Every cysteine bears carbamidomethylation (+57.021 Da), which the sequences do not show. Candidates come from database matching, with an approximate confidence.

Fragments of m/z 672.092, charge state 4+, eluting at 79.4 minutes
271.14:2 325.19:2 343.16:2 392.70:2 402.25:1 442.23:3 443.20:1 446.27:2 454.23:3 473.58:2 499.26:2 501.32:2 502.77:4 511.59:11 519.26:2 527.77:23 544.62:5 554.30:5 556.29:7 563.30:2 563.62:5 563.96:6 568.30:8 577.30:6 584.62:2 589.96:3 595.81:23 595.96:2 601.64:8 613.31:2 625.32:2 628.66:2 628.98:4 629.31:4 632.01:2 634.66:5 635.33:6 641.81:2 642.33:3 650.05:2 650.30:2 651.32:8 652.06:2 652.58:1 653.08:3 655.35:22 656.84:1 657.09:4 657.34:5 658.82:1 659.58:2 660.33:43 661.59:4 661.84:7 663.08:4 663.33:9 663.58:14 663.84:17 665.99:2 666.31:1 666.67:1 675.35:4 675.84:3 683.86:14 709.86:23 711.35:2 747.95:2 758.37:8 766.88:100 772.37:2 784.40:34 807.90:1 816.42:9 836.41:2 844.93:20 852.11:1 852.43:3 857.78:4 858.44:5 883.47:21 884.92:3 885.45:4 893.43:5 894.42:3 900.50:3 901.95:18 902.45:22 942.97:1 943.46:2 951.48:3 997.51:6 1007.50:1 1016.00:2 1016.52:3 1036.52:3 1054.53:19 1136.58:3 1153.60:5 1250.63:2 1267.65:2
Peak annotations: 402.25 y3, 501.32 y4, 502.77 y8 2+, 595.81 y10 2+, 660.33 y11 2+, 709.86 y12 2+, 473.58 y12 3+, 766.88 y13 2+, 511.59 y13 3+, 816.42 y14 2+, 544.62 y14 3+, 844.93 y15 2+, 563.62 y15 3+, 901.95 y16 2+, 601.64 y16 3+, 951.48 y17 2+, 634.66 y17 3+, 1016.00 y18 2+, 857.78 y23 3+, 443.20 b4, 556.29 b5, 655.35 b6, 784.40 b7, 392.70 b7 2+, 883.47 b8, 442.23 b8 2+, 997.51 b9, 499.26 b9 2+, 1054.53 b10, 527.77 b10 2+, 1153.60 b11, 577.30 b11 2+, 1267.65 b12, 683.86 b13 2+, 651.32 y11-H2O 2+, 758.37 y13-NH3 2+, 807.90 y14-NH3 2+, 836.41 y15-NH3 2+, 893.43 y16-NH3 2+, 942.97 y17-NH3 2+, 1007.50 y18-NH3 2+, 1036.52 b10-H2O, 1136.58 b11-NH3, 568.30 b11-H2O 2+, 1250.63 b12-NH3, 625.32 b12-H2O 2+, 675.35 b13-NH3 2+, 271.14 VNG internal, 343.16 EVN internal, 563.96 y15 3+ isotope, 902.45 y16 2+ isotope
Suggested sequence: (carb)-AGDRLVEVNGVNVEGETHHQVVQR [40%]

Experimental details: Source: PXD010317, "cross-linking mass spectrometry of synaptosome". Species: Mus musculus. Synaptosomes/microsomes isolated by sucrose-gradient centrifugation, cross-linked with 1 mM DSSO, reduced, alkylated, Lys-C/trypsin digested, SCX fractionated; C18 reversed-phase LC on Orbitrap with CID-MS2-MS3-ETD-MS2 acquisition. The sample: run type: fraction series; strain: C57BL/6; material: cerebellum; extract: synaptosome fraction; treatment: DSSO cross-linking; fraction: SCX fraction 18. The digesting enzyme was trypsin. Acquisition details: instrument LTQ Orbitrap Elite, fragmentation CID.